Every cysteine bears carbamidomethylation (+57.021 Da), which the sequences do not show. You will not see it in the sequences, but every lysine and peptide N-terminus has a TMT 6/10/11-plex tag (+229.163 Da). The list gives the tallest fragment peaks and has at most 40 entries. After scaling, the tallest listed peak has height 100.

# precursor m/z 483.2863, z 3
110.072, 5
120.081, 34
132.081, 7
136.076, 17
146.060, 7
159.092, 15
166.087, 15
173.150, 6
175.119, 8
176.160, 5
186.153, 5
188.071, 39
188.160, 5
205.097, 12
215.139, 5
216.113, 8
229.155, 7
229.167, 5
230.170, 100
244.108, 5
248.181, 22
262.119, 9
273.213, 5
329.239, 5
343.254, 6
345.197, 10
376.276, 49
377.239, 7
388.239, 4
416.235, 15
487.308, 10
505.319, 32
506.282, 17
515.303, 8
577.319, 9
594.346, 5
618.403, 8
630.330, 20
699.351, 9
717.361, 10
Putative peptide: DAVDSLIEK
Chance of being right: 99%
Mods: only the fixed ones
Chemical formula: C58[13C]8H112N12[15N]2O21
Monoisotopic mass: 1446.8336 Da
Precursor error: +2.4 ppm
Matched intensity: 48%
Bond coverage: 8 of 8
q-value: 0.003
Species: Emiliania huxleyi
Observed mass: 1446.837 Da
Order not fixed by the main ion series: none
Marked peaks: intact tag 230.170; b1 345.197; y1 376.276; a2 388.239; b2 416.235; a3 487.308; y2 505.319; b3 515.303; y3 618.403; b4 630.330; b5-H2O 699.351; b5 717.361

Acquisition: Material from Emiliania huxleyi was analysed. Digestion of the proteins employed trypsin. Run on Q Exactive HF, fragmented with HCD.